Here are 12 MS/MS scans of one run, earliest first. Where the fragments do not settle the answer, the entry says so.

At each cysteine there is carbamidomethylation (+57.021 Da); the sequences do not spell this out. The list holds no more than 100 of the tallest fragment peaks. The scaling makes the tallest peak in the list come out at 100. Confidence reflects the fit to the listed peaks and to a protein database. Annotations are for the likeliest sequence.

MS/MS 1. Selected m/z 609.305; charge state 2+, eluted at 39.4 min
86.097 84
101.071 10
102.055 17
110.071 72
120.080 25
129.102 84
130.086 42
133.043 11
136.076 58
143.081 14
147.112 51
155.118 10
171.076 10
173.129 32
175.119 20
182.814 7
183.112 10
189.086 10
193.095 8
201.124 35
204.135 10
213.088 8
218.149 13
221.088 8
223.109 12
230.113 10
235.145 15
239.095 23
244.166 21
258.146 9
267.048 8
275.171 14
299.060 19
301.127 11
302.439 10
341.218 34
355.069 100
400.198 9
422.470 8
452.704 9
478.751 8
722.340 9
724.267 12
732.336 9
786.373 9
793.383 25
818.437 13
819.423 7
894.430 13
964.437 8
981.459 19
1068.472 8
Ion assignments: none
Call: unknown
Neutral mass: 1216.595 Da

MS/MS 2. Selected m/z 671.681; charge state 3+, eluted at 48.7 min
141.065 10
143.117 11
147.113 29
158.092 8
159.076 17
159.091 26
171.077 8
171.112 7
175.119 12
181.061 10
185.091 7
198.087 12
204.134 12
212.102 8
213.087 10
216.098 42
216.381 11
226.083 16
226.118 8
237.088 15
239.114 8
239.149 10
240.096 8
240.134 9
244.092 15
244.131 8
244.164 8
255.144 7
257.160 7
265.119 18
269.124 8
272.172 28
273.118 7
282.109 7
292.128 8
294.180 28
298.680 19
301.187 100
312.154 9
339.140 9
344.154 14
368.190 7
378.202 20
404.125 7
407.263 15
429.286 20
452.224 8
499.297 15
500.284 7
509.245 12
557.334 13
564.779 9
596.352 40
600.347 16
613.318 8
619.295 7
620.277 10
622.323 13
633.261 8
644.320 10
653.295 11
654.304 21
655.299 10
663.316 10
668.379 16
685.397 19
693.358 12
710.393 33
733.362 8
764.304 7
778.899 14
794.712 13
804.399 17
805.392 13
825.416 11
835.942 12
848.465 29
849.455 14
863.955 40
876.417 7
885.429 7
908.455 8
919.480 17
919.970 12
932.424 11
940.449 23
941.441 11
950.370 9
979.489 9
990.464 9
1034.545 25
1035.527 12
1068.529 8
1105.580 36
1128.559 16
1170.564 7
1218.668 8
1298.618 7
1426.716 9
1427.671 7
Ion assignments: none
Call: no peptide assigned
Neutral mass: 2012.021 Da

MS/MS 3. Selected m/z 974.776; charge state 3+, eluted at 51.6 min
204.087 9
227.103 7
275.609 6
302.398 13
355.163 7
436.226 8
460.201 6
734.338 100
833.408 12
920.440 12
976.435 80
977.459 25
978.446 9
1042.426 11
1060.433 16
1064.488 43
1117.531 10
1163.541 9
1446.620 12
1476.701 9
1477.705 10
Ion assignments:
y8	734.338
y9	833.408
y10	920.440
y11	977.459
y12	1064.488
y16	1476.701
b4	460.201
b10	1060.433
b14	1446.620
b3-H2O	355.163
b10-H2O	1042.426
int PE	227.103
y16 isotope	1477.705
Call: EDKSPSEESAPTTSPESVSGSVPSSGSSGR (highly likely, 90%)
Calculated monoisotopic mass: 2921.3010 Da
Neutral mass: 2921.306 Da

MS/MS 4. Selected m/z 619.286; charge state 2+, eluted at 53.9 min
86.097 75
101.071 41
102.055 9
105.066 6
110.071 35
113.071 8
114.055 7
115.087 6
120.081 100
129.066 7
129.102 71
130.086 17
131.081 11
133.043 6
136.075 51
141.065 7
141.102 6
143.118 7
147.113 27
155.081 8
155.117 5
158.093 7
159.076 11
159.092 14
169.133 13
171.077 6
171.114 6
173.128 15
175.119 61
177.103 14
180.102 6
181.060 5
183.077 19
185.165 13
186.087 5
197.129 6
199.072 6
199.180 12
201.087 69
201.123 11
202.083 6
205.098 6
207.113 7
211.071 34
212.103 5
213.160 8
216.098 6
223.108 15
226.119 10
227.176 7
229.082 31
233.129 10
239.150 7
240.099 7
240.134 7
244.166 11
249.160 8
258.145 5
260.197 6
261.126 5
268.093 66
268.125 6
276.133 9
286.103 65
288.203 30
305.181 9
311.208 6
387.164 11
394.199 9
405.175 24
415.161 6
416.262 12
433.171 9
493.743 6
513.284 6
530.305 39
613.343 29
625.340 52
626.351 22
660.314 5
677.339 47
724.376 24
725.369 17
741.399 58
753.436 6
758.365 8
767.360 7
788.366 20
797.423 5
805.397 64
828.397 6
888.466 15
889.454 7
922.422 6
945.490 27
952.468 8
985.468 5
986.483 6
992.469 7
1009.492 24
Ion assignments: none
Call: unidentified
Neutral mass: 1236.557 Da

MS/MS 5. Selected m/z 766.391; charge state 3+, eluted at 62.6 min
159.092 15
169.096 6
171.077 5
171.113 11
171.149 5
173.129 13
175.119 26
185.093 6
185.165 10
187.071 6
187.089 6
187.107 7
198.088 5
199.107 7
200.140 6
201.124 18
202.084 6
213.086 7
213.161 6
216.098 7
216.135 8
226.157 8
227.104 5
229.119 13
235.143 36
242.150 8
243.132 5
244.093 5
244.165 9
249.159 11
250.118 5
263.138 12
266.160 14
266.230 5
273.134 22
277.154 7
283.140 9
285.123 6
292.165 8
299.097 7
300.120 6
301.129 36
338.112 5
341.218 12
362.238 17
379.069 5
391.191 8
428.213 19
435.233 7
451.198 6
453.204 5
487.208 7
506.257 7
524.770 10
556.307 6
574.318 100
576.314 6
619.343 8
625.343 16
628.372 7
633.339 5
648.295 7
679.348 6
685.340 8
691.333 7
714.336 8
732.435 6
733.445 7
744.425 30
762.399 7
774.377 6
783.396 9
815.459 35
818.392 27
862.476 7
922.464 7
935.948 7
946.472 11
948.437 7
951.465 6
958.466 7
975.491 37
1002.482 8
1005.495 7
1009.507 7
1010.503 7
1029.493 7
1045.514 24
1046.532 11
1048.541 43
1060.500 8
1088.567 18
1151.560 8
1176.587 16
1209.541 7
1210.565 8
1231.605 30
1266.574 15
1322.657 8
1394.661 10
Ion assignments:
y3	362.238
y5	574.318
y7	744.425
y8	815.459
y9	975.491
y10	1088.567
b2	263.138
b4	506.257
b5	619.343
b11	1322.657
y5-H2O	556.307
y9-NH3	958.466
b9-NH3	1045.514
a2	235.143
int AGI	242.150
int PDS	300.120
int PDSK	428.213
Call: VYKDLLENSM[Oxidation]LCAGIPDSKK (almost certain, 99%)
Calculated monoisotopic mass: 2296.1443 Da
Neutral mass: 2296.151 Da

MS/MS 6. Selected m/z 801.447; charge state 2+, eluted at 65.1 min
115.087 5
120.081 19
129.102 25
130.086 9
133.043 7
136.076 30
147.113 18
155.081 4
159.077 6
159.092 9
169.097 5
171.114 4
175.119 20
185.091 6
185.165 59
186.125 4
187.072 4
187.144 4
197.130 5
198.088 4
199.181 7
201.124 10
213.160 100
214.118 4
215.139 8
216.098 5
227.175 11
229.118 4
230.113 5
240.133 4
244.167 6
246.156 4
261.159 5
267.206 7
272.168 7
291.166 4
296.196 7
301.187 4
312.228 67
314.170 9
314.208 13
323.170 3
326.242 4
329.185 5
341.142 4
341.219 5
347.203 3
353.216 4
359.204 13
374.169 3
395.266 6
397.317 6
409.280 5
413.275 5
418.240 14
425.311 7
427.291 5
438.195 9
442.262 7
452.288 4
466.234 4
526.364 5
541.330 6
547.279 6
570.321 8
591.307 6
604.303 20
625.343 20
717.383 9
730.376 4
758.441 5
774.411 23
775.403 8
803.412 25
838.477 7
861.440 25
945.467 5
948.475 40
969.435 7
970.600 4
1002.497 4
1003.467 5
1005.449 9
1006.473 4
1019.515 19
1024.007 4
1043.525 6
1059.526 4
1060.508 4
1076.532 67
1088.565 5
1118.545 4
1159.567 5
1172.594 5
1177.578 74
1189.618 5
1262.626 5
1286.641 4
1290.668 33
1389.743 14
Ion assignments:
y1	175.119
y2	272.168
y8	1019.515
y9	1076.532
y10	1177.578
y12	1389.743
b2	213.160
b3	326.242
b4	425.311
b5	526.364
y8-NH3	1002.497
y10-H2O	1159.567
a2	185.165
a4	397.317
int LVT-H2O	296.196
int LVT	314.208
int ILVT	427.291
Y immonium	136.076
W immonium	159.092
Call: VILVTGWMPYLGPR (almost certain, 99%)
Calculated monoisotopic mass: 1600.8800 Da
Neutral mass: 1600.879 Da

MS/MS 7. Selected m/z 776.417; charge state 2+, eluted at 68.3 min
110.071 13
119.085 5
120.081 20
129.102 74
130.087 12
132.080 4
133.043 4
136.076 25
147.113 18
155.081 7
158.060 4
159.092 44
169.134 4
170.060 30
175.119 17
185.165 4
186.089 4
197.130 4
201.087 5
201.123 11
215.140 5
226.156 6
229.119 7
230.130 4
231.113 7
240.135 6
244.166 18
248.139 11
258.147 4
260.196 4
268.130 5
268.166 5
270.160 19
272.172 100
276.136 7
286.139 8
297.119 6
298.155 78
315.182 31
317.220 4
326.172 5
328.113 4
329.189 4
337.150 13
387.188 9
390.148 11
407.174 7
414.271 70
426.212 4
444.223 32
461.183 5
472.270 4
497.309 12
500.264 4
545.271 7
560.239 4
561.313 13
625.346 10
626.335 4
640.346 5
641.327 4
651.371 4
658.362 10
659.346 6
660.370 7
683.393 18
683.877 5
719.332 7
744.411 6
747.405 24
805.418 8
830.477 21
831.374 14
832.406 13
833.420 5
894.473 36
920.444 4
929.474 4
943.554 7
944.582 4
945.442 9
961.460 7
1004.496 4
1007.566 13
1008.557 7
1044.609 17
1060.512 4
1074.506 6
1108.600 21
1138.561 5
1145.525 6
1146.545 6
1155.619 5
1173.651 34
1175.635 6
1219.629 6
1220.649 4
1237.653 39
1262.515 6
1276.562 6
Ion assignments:
y1	147.113
y2	260.196
y3	317.220
y4	414.271
y5	561.313
y6	660.370
y7	747.405
y8	894.473
y9	1007.566
y10	1108.600
y11	1237.653
b2	315.182
b3	444.223
b4	545.271
b5	658.362
b6	805.418
b9	1138.561
y1-H2O	129.102
y1-NH3	130.087
y5-CH4SO	497.309
y8-CH4SO	830.477
y10-CH4SO	1044.609
y11-CH4SO	1173.651
y11-H2O	1219.629
b2-NH3	298.155
b3-H2O	426.212
b5-H2O	640.346
b5-NH3	641.327
p-CH4SO++	744.411
int PGL	268.166
F immonium	120.081
W immonium	159.092
Call: WKETLFSVM[Oxidation]PGLK (almost certain, 99%)
Calculated monoisotopic mass: 1550.8167 Da
Neutral mass: 1550.819 Da

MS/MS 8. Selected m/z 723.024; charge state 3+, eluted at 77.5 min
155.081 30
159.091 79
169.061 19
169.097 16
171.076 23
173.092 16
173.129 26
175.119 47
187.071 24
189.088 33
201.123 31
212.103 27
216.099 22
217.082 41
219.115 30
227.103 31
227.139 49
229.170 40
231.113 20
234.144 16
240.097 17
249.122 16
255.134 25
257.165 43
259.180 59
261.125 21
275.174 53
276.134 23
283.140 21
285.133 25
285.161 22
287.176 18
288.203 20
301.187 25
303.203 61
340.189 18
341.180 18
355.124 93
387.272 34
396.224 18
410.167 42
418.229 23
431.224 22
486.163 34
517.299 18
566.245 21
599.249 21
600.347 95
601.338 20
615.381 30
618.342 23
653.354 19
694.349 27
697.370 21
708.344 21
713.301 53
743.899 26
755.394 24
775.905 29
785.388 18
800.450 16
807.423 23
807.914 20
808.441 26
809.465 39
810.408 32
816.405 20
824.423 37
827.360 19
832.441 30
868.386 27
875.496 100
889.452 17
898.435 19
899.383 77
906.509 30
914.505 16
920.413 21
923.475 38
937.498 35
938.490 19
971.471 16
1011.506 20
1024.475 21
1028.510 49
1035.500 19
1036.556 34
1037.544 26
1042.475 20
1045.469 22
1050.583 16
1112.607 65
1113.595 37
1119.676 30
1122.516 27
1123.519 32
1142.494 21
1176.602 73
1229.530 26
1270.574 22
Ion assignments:
y1	175.119
y3	387.272
y5	615.381
y7	875.496
y10	1176.602
y13++	775.905
y14++	832.441
b2	187.071
y2-NH3	257.165
y10-CH4SO	1112.607
y14-CH4SO++	800.450
y15-NH3++	889.452
b2-H2O	169.061
b3-H2O	240.097
b4-H2O	355.124
b5-H2O	486.163
b6-H2O	599.249
Call: EGADMLM[Oxidation]VKPGM[Oxidation]PYLDIVR (highly likely, 90%)
Calculated monoisotopic mass: 2166.0523 Da
Neutral mass: 2166.050 Da

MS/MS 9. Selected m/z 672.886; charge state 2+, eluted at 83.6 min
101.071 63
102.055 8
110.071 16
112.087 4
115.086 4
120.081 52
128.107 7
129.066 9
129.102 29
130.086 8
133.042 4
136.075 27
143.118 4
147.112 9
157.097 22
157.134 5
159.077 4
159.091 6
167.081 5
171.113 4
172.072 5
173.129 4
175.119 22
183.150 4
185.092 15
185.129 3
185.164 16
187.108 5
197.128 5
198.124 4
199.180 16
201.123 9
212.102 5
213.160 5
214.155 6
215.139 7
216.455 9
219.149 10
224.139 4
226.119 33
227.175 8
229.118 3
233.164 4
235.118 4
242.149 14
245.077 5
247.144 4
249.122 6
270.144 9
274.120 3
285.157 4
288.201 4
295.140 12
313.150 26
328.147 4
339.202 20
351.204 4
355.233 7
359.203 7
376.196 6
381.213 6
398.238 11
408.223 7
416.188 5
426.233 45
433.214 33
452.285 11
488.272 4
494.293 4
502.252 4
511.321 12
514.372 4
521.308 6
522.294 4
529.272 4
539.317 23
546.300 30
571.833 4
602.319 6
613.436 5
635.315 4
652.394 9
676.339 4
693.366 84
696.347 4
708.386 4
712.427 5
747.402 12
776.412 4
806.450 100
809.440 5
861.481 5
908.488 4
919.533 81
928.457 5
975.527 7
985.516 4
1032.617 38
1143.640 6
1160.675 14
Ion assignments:
y1	175.119
y6	806.450
y7	919.533
b2	226.119
b3	339.202
b4	426.233
b5	539.317
b4-H2O	408.223
b5-H2O	521.308
b5-NH3	522.294
a1	101.071
a2	198.124
a4	398.238
a5	511.321
R-NH3 immonium	112.087
Y immonium	136.075
Call: QPLSIYKPDKR (more likely than not, 80%)
Neutral mass: 1343.757 Da

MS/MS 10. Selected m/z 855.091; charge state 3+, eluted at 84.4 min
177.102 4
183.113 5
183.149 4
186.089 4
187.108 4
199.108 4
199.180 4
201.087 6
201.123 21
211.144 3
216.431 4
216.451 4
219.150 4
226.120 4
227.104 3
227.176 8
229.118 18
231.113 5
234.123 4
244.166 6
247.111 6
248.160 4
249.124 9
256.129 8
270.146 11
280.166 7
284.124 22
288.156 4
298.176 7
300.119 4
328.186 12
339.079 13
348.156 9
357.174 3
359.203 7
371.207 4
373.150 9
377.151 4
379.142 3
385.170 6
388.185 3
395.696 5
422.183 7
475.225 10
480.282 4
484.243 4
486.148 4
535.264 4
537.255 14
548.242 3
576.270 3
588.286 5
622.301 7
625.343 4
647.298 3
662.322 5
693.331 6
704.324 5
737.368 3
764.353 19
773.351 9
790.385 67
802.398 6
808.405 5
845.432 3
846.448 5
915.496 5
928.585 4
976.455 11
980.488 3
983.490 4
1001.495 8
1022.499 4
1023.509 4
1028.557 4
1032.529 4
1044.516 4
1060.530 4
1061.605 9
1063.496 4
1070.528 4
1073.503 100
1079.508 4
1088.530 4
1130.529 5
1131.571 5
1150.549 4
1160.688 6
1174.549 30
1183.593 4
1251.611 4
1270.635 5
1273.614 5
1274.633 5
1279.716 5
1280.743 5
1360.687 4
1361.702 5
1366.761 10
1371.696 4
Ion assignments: none
Call: unassigned
Neutral mass: 2562.251 Da

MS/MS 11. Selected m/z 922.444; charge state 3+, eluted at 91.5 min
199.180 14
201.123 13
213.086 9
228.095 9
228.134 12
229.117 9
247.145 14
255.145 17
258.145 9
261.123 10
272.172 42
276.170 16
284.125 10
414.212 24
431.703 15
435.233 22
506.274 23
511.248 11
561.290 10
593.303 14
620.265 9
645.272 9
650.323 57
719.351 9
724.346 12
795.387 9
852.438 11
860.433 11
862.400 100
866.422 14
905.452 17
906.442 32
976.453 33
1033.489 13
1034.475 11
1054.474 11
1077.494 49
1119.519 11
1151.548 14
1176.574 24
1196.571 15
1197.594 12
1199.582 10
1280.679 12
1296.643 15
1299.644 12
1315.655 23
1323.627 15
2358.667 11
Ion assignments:
y4	506.274
y6	650.323
y8	862.400
y8++	431.703
y9	976.453
y10	1077.494
y11	1176.574
y12	1323.627
b5	593.303
b6	724.346
b10	1196.571
b13++	795.387
int VT	201.123
int PD	213.086
int DL	229.117
int VF	247.145
int LM[Oxidation]	261.123
int FK	276.170
int KPGM	414.212
int PGMPFD	645.272
Call: YFKPGMPFDLM[Oxidation]VFVTNPDGSPAYR (highly likely, 90%)
Calculated monoisotopic mass: 2764.3029 Da
Neutral mass: 2764.310 Da

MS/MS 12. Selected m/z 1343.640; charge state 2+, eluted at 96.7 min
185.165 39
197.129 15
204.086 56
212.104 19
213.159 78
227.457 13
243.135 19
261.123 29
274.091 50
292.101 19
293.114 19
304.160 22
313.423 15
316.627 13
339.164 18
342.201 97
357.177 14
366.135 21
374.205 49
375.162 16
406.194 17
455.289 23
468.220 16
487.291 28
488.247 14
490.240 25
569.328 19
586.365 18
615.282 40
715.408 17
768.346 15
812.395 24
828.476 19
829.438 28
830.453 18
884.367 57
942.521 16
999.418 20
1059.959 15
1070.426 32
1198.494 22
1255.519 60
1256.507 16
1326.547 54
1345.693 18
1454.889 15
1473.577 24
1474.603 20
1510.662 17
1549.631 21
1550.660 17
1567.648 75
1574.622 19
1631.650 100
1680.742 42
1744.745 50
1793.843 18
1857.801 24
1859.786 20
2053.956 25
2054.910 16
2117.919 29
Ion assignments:
y2	304.160
y3	490.240
y6	884.367
y7	999.418
y8	1070.426
y10	1198.494
y11	1255.519
y12	1326.547
y13	1473.577
y14	1574.622
y15	1631.650
y16	1744.745
y17	1857.801
y19	2117.919
b2	213.159
b3	342.201
b4	455.289
b5	569.328
b7	829.438
b8	942.521
y15-CH4SO	1567.648
y16-CH4SO	1680.742
a2	185.165
int NP	212.104
int PY	261.123
int EIN-H2O	339.164
int EIN	357.177
int PYL	374.205
int NPY	375.162
int PYLL	487.291
int INPY	488.247
Call: VIEINPYLLGTM[Oxidation]AGGAADCSFWER (almost certain, 99%)
Calculated monoisotopic mass: 2685.2567 Da
Neutral mass: 2685.265 Da

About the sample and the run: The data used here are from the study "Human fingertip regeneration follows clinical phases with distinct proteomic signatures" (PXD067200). Derived from Homo sapiens. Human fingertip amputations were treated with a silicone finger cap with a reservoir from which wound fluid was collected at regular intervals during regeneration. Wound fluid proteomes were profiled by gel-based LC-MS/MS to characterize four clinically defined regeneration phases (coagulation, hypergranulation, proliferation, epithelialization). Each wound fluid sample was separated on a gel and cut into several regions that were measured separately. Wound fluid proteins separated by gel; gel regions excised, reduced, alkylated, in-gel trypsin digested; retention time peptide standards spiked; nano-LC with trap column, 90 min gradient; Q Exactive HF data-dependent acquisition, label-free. The sample: material: wound fluid; clinical group: fingertip amputation wound; treatment: silicone finger cap. The protease here was trypsin. These spectra were measured on Q Exactive HF.